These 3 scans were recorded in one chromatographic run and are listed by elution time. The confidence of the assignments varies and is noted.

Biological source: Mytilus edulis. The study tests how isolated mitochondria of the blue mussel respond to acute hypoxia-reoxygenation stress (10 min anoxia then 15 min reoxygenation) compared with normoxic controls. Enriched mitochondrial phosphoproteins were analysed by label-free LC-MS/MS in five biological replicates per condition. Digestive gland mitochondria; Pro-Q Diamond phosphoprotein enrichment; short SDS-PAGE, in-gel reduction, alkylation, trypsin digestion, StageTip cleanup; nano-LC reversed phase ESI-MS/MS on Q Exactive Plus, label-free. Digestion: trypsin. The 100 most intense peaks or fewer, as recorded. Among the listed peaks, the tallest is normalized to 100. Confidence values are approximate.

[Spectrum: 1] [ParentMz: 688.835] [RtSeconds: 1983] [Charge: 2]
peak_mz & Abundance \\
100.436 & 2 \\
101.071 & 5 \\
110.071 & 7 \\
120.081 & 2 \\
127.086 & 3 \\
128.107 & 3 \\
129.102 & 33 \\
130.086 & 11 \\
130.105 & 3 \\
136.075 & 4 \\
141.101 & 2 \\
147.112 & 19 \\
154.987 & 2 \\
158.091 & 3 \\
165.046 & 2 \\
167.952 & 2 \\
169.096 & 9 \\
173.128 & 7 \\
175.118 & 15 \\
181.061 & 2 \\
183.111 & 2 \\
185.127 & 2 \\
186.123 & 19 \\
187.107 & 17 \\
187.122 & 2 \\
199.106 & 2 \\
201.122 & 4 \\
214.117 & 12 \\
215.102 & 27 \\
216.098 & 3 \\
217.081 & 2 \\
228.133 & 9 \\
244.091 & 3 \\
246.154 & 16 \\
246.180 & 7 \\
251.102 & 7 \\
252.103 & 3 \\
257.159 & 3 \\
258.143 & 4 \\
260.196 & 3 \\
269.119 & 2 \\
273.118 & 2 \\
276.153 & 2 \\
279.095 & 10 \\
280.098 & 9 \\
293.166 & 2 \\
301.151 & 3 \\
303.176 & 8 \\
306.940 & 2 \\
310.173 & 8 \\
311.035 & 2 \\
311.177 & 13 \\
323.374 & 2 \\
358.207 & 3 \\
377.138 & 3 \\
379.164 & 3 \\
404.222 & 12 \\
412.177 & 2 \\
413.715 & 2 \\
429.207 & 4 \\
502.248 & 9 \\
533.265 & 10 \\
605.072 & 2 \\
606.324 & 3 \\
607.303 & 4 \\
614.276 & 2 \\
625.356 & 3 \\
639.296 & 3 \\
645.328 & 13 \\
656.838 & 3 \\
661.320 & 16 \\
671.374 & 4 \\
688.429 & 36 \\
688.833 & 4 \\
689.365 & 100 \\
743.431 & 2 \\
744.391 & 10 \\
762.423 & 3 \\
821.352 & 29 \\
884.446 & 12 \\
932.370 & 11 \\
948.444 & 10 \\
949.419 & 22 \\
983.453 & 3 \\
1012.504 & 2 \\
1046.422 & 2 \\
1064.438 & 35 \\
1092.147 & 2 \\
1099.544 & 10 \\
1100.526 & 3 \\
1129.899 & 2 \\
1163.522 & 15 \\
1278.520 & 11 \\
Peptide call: NVSQGM(ox)VGQVDAR - good
Calculated mass: 1375.6514 Da
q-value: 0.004
Species: Mytilus edulis
Annotation: 175.118 y1; 246.154 y2; 645.328 y6; 744.391 y7; 948.444 y9; 1163.522 y11; 214.117 b2; 301.151 b3; 429.207 b4; 158.091 y1-NH3; 1012.504 y10-CH4SO; 1099.544 y11-CH4SO; 412.177 b4-NH3; 186.123 a2; 688.833 prec²⁺; 101.071 imm. Q

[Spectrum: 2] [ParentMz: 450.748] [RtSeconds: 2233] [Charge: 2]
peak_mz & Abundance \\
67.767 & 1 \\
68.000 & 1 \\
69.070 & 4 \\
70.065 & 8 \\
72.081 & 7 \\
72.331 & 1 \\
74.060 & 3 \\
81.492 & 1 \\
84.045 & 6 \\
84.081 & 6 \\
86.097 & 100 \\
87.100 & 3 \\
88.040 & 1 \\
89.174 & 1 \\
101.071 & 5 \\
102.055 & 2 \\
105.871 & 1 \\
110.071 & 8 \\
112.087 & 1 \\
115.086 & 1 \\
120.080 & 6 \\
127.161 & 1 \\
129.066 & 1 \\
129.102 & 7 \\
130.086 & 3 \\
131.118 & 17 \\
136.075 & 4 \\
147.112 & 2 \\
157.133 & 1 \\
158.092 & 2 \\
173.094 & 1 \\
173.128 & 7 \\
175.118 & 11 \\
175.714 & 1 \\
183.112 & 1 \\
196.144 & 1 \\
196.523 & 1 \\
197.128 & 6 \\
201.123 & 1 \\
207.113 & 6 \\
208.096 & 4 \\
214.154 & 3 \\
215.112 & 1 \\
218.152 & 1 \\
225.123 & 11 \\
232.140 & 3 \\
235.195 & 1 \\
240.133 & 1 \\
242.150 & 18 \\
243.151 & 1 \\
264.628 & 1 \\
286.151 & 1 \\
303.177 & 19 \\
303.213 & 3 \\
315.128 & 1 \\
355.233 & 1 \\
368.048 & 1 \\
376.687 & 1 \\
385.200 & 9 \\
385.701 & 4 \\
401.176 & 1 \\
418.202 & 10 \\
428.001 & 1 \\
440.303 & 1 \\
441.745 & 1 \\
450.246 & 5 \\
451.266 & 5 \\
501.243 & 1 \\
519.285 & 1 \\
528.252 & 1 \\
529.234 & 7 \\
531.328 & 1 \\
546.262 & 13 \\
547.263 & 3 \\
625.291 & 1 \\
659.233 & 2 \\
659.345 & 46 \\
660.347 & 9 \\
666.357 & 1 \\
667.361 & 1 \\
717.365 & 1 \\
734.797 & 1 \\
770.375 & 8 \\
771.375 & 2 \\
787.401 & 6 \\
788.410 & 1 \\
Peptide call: QIIDQQR - speculative; else QIIQDQR - speculative; else IQIDQQR - speculative
Annotation for the first candidate: 175.118 y1; 303.177 y2; 546.262 y4; 659.345 y5; 242.150 b2; 355.233 b3; 158.092 y1-NH3; 286.151 y2-NH3; 528.252 y4-H2O; 529.234 y4-NH3; 264.628 y4-H2O²⁺; 225.123 b2-NH3; 101.071 a1; 214.154 a2; 441.745 prec-H2O²⁺; 84.045 imm. Q-NH3; 86.097 imm. L/I; 88.040 imm. D; 112.087 imm. R-NH3; 87.100 imm. L/I+i; 243.151 b2+i; 547.263 y4+i; 660.347 y5+i

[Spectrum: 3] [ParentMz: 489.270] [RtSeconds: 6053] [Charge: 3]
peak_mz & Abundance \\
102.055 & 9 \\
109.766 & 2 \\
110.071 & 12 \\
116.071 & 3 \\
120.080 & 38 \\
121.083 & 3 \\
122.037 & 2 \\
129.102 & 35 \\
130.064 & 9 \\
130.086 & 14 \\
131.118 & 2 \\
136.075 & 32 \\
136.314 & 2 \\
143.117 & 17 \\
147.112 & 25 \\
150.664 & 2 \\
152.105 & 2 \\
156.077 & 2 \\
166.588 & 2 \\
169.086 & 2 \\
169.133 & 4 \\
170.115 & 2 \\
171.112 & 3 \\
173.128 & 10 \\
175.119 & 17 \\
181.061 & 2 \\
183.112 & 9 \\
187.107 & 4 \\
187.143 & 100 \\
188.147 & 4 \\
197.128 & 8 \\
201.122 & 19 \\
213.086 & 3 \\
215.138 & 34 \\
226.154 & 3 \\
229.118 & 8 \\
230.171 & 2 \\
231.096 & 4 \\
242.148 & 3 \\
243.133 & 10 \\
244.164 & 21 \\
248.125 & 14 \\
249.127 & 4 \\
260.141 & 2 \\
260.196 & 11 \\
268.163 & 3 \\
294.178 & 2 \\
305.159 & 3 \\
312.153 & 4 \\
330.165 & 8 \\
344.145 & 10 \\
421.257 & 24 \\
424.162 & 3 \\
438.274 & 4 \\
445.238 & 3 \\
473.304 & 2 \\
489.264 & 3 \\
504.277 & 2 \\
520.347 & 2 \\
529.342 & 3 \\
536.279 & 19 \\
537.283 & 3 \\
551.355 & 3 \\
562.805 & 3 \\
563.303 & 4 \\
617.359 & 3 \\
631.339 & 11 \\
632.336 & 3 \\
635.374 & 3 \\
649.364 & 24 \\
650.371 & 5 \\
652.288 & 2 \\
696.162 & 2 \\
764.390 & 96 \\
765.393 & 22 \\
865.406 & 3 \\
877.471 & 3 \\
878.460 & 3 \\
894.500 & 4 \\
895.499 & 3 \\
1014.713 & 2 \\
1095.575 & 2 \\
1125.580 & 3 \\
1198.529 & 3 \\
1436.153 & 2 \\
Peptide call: LEVTEMKDFIIK - firm
Calculated mass: 1464.7898 Da
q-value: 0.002
Species: Mytilus edulis
Annotation: 147.112 y1; 260.196 y2; 187.143 y3²⁺; 520.347 y4; 635.374 y5; 894.500 y7; 562.805 y9²⁺; 243.133 b2; 129.102 y1-H2O; 130.086 y1-NH3; 617.359 y5-H2O; 215.138 a2; 504.277 KDFI internal; 102.055 imm. E; 120.080 imm. F; 121.083 imm. F+i; 563.303 y9²⁺+i; 895.499 y7+i
Probably mixed in: TLDIDVFR (2+, m/z 489.77): 175.119 y1; 330.165 b3; 421.257 y3; 536.279 y4; 649.364 y5; 764.390 y6; 877.471 y7